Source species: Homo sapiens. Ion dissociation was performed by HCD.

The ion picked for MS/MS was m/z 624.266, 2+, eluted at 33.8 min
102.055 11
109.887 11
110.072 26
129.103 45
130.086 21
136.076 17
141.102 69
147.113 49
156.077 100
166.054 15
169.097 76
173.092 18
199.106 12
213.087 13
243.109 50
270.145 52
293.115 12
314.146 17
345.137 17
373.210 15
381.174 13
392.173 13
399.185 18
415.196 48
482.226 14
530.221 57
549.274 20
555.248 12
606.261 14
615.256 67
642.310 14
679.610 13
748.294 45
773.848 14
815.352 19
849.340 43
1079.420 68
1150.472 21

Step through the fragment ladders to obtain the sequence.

The precursor at m/z 624.266 with charge 2+ has a neutral mass of 1246.517 Da.

Take water plus a proton (19.018) as the start and read the y series from the C-terminus:
y1 156.077: +137.059 = H
y2 243.109: +87.032 = S
y3 314.146: +71.037 = A
y4 415.196: +101.050 = T
y5 530.221: +115.025 = possibly D
y7 748.294: +218.073 = a gap that could be A + M(+15.99), or M + S
y8 849.340: +101.046 = T
y? 1150.472: +301.132 = an unresolved gap
MH+ minus the last y ion: 97.05 = P

b ions: N-terminus first, starting mass one proton (1.007):
b2 169.097: +168.090 = a gap that could be A + P
b3 270.145: +101.048 = T
b4 399.185: +129.040 = E

b 169.097 plus y 1150.472 differs from the neutral mass plus two protons by 71.04 = A

These singly charged ions give only part of the sequence: PATET<218.073><115.025>TASH.

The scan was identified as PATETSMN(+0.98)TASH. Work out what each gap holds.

SM weighs 218.073, for the gap of 218.073.
N(+0.98) weighs 115.027, for the gap of 115.025.
Whole peptide: calculated 1246.514 Da, measured 1246.517.

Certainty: 99%
Fragment assignments: immonium E = 102.055; immonium H = 110.072; a2 = 141.102; y1 = 156.077; b2 = 169.097; int AT = 173.092; y2 = 243.109; b3 = 270.145; y3 = 314.146; b4-H2O = 381.174; b4 = 399.185; y4 = 415.196; b5-H2O = 482.226; y5 = 530.221; parent-H2O(2+) = 615.256; y7 = 748.294; y8 = 849.340; y11 = 1150.472